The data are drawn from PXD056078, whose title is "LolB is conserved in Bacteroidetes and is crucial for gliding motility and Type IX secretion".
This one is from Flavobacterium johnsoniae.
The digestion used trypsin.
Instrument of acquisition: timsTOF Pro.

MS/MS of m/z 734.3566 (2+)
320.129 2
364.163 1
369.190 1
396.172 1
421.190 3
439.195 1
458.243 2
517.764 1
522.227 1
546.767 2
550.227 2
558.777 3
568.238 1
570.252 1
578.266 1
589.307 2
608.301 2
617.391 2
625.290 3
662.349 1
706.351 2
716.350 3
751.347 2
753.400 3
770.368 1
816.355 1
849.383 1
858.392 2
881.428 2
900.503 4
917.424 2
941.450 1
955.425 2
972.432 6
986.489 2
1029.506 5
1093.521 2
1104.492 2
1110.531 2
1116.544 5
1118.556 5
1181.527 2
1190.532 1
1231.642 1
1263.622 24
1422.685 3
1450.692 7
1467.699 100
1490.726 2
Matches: {"GFFSEFKEFAMK": "99%"}
Mods: none | Formula: C71H98N14O18S | Theoretical neutral mass: 1466.6904 Da | Error: +5.6 ppm | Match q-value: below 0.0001 | Source protein: Large-conductance mechanosensitive channel (mscL, A5FKC3) | Residues: 2-13 | Measured neutral mass: 1466.699 Da
What each peak is: precursor (1467.699), y10 (1263.622), b8 (972.432), y8 (1029.506), y9 (1116.544), y6 (753.400), y5 (625.290), y9++ (558.777), b4-H2O (421.190), b8-NH3 (955.425), b5-H2O (550.227), b4 (439.195), b10 (1190.532), b5 (568.238)